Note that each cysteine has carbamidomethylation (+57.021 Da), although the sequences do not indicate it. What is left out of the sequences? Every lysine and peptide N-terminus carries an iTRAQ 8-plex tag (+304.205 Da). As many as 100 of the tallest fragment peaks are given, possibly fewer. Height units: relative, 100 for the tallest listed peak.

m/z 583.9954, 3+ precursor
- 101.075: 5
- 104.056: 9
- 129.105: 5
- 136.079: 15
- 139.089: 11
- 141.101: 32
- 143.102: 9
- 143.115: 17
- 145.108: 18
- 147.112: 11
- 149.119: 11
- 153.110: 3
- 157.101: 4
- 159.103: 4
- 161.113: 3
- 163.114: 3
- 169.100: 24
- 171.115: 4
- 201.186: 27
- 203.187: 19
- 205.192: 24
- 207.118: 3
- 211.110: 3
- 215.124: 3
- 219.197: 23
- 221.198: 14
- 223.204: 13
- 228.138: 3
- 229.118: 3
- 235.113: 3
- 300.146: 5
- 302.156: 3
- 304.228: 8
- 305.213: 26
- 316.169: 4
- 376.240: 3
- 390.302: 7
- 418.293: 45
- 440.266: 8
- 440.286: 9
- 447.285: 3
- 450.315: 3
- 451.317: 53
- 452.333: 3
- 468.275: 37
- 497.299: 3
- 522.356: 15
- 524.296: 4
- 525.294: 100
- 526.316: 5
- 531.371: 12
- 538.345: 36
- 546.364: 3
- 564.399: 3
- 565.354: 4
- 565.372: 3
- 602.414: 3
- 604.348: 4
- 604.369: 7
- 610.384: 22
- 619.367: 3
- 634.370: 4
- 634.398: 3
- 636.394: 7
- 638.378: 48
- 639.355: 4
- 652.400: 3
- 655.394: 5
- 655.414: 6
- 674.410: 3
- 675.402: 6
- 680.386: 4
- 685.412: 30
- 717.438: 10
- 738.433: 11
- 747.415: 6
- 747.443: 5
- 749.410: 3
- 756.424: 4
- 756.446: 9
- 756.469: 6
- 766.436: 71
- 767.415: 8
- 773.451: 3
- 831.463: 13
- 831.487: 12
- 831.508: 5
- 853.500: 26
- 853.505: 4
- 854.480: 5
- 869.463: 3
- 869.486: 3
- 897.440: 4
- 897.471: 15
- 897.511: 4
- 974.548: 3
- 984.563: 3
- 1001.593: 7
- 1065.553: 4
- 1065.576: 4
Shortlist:
- YGIQMPAFSK: secure, 99%
PTMs: only the fixed ones
Elemental formula: C67[13C]14H128N18[15N]2O20S
Precursor mass error: -5.8 ppm
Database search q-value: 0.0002
Protein: IQ motif containing GTPase activating protein 1 (IQGAP1, A0ABI7Y4J9)
Location: 192-201
Protein's organism: Felis catus
Observed mass: 1748.964 Da
Fragment annotation:
tag ion 305.213
a1 440.286
y1 451.317
b1 468.275
a2 497.299
b2 525.294
y2 538.345
y8-H2O++ 604.348
a3 610.384
b3 638.378
y3 685.412
y4-H2O 738.433
b4-NH3 749.410
y4 756.446
b4 766.436
y5 853.505
a5 869.486
b5 897.471
y6 984.563
b7 1065.576

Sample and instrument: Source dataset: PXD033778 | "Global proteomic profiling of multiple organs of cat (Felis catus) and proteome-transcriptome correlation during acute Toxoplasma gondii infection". The sample was sourced from Felis catus. The sample: time: 7 days post-infection. Proteins were proteolysed with trypsin. Spectrometer: TripleTOF 5600.